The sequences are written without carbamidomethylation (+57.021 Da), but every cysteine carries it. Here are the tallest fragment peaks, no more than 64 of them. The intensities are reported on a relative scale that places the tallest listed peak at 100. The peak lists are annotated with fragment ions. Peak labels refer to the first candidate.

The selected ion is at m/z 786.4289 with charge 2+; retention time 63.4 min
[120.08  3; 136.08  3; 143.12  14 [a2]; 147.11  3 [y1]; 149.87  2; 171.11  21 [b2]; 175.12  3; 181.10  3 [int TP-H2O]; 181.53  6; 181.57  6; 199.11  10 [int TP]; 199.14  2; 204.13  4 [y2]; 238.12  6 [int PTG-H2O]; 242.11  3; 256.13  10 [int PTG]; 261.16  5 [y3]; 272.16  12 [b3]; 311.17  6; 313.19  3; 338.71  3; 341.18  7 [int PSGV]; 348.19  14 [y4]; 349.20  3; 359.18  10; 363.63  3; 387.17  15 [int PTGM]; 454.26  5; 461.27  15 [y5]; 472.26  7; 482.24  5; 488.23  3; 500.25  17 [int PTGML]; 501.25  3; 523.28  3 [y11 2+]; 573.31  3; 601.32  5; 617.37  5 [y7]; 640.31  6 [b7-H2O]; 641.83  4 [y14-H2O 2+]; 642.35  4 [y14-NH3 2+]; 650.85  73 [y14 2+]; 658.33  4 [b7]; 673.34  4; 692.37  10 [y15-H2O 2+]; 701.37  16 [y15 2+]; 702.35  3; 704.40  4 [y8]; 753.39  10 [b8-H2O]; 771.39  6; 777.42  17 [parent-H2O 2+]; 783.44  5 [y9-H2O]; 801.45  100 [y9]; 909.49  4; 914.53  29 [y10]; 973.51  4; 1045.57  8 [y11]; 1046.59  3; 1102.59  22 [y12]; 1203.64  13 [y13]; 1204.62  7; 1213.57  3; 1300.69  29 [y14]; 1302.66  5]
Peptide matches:
1) GLTPTGMLPSGVLSGGK (confidence 99%)
Chemical formula: C68H118N18O22S; Monoisotopic mass: 1570.8389 Da; Precursor mass error: +2.8 ppm; Bond coverage: 14 of 16; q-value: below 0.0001; Observed mass: 1570.843 Da; Order not shown by the fragments: G1-L2, G11-V12

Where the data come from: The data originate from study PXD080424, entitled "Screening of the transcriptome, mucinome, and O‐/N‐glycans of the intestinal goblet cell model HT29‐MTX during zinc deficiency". The biological source of the sample is Homo sapiens. The digestion used trypsin. Spectra were recorded on Orbitrap Eclipse using HCD fragmentation.